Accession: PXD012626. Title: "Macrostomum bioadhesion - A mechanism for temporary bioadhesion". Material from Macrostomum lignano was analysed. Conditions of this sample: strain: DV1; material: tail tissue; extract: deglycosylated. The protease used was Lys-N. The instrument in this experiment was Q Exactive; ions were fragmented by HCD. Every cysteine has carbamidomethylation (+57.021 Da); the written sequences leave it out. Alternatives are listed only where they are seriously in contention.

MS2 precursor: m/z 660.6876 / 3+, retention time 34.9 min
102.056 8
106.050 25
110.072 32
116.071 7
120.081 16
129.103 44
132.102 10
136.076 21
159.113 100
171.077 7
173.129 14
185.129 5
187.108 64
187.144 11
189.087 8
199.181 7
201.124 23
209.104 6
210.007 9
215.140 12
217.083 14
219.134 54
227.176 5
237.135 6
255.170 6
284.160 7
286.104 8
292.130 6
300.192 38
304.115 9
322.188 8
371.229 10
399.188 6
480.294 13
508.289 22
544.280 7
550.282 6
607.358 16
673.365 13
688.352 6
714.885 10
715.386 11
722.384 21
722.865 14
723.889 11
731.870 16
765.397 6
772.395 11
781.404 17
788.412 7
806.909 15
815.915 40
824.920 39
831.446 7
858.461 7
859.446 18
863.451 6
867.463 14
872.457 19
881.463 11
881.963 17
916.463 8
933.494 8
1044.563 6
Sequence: SVIAHVDHGKSTLTDSLLS
Confidence: firm, 99%
Elemental formula: C85H142N24O30 | Monoisotopic mass: 1979.0324 Da | Backbone bonds with an ion: 15 of 18 | Neutral mass: 1979.041 Da | Peptide ends: one end was not made by the enzyme
Peak identities:
102.056 8 ?
106.050 25 y1+
110.072 32 immonium H
116.071 7 ?
120.081 16 ?
129.103 44 ?
132.102 10 ?
136.076 21 ?
159.113 100 a2+
171.077 7 ST-H2O internal
173.129 14 ?
185.129 5 IA internal
187.108 64 b2+
187.144 11 TL-CO internal
189.087 8 ST internal
199.181 7 LL-CO internal
201.124 23 y2-H2O+
209.104 6 AH internal
210.007 9 ?
215.140 12 TL internal
217.083 14 TD internal
219.134 54 y2+
227.176 5 LL internal
237.135 6 HV internal
255.170 6 ?
284.160 7 ?
286.104 8 TDS-H2O internal
292.130 6 ?
300.192 38 b3+
304.115 9 TDS internal
322.188 8 IAH internal
371.229 10 b4+
399.188 6 ?
480.294 13 a5+
508.289 22 b5+
544.280 7 ?
550.282 6 ?
607.358 16 b6+
673.365 13 b13++
688.352 6 ?
714.885 10 b14-H2O++
715.386 11 b14-H2O++ isotope
722.384 21 b7+
722.865 14 ?
723.889 11 b14++
731.870 16 ?
765.397 6 ?
772.395 11 b15-H2O++
781.404 17 b15++
788.412 7 ?
806.909 15 ?
815.915 40 b16-H2O++
824.920 39 b16++
831.446 7 y8-H2O+
858.461 7 ?
859.446 18 b8+
863.451 6 ?
867.463 14 ?
872.457 19 b17-H2O++
881.463 11 b17++
881.963 17 b17++ isotope
916.463 8 b9+
933.494 8 ?
1044.563 6 b10+